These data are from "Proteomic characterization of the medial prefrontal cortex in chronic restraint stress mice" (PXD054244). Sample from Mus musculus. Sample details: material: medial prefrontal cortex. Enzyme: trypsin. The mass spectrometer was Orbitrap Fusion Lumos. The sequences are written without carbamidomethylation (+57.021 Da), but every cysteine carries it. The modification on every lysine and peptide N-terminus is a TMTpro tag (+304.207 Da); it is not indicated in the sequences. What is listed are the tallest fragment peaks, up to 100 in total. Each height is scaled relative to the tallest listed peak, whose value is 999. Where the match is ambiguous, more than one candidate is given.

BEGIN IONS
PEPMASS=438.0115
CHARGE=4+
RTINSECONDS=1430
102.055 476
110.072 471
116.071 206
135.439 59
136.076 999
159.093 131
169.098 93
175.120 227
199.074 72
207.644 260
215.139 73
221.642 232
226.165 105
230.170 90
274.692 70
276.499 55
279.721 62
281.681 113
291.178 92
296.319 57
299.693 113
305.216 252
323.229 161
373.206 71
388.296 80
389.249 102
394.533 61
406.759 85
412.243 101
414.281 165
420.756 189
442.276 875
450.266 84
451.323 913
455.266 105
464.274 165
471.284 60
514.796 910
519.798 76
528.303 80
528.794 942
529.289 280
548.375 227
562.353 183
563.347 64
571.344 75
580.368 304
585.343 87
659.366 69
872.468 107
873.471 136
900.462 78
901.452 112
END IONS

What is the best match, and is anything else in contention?
HRIESELEK
Reliability: confident, 99%

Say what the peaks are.
528.794 (b6^2); 451.323 (y1); 442.276 (b1); 102.055 (E immonium); 110.072 (H immonium); 580.368 (y2); 305.216 (whole tag); 221.642 (b1^2); 420.756 (b4^2); 562.353 (y2-18); 464.274 (b5^2); 414.281 (a1); 299.693 (b2^2); 281.681 (y2-18^2); 226.165 (y1^2); 455.266 (y5^2); 412.243 (b4-17^2); 291.178 (b2-17^2); 585.343 (b7^2)

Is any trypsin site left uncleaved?
Number missed: 1, directly after R2.